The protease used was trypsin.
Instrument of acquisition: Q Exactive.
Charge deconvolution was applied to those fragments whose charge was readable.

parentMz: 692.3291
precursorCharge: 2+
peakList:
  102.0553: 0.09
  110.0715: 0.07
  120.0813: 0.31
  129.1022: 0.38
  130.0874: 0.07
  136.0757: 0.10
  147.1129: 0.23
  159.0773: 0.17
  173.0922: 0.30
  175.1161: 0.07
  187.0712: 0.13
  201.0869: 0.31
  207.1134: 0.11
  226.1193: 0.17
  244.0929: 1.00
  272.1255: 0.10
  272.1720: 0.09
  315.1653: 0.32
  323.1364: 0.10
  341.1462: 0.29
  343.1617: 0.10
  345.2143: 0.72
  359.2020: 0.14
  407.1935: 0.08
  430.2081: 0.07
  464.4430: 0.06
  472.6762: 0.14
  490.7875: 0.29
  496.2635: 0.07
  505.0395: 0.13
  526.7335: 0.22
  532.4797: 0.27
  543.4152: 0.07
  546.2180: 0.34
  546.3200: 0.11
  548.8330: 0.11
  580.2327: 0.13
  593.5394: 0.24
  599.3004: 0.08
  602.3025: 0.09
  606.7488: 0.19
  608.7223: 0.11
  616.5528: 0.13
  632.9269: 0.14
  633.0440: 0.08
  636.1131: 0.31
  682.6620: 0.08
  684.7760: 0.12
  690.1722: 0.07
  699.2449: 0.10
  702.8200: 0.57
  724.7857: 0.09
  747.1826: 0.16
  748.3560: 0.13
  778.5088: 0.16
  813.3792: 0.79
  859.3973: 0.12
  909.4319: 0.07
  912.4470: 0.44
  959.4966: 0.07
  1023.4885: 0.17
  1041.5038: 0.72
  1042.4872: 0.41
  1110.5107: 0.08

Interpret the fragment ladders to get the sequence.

Since the precursor at m/z 692.3291 has charge 2+, its neutral mass is 1382.644 Da.

y fragments, read from the C-terminus, starting with one water and one proton (19.018):
y1 175.1161: +156.0983 = R
y2 272.1720: +97.0559 = P
y3 359.2020: +87.0300 = S
y4 496.2635: +137.0615 = H
y? 813.3792: +317.1157 = possibly M + W
y? 912.4470: +99.0678 = V
y? 1041.5038: +129.0568 = E
Delta mass, final y ion to intact peptide (MH+): 342.15 = a gap of unknown composition

b ladder as read from the N-terminus, with a proton (1.007) as the base:
b? 187.0712: +186.0639 = possibly W, or A + D, or E + G
b? 244.0929: +57.0217 = G
b? 343.1617: +99.0688 = V

Putting the steps together: [gap 186.0639]GVEV[gap 317.1157]HSPR. This is not a full sequence.

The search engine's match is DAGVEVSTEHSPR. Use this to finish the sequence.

- DA: calculated 186.064, observed 186.0639
- STE: calculated 317.122, observed 317.1157
The whole peptide comes to 1382.643 Da, against 1382.644 measured.

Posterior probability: 0.99
Peak labels: 102.0553 -> E immonium, 110.0715 -> H immonium, 159.0773 -> a2, 175.1161 -> y1, 187.0712 -> b2, 244.0929 -> b3, 272.1720 -> y2, 315.1653 -> a4, 343.1617 -> b4, 359.2020 -> y3, 407.1935 -> y7^2+, 496.2635 -> y4, 599.3004 -> y11^2+, 813.3792 -> y7, 912.4470 -> y8, 1023.4885 -> y9-H2O, 1041.5038 -> y9